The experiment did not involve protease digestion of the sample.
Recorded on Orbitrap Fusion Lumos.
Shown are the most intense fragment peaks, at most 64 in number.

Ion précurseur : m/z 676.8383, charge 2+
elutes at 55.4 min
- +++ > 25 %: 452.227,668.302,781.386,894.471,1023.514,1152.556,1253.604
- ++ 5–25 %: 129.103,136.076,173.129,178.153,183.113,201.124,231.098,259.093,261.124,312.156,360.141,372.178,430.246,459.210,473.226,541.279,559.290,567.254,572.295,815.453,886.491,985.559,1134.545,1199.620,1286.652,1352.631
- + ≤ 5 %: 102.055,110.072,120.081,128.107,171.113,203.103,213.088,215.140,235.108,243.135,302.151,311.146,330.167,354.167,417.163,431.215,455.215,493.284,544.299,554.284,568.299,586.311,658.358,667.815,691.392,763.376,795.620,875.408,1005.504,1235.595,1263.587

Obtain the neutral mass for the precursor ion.
Taking the proton mass 1.00728 off the m/z and then multiplying by 2 gives 1351.662 Da.

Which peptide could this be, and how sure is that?
VTEELLTDNRY 0.99

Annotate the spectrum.
452.227,y3
567.254,y4
668.302,y5
781.386,y6
894.471,y7
1023.514,y8
1152.556,y9
1253.604,y10
201.124,b2
330.167,b3
459.210,b4
572.295,b5
763.376,y6-H2O
1005.504,y8-H2O
1134.545,y9-H2O
1235.595,y10-H2O
183.113,b2-H2O
312.156,b3-H2O
554.284,b5-H2O
173.129,a2
431.215,a4
544.299,a5
203.103,int(TE-CO)
213.088,int(TE-H2O)
215.140,int(LT)
231.098,int(TE)
243.135,int(EL)
259.093,int(EE)
354.167,int(EEL-H2O)
360.141,int(TEE)
372.178,int(EEL)
473.226,int(TEEL)
102.055,immonium E
136.076,immonium Y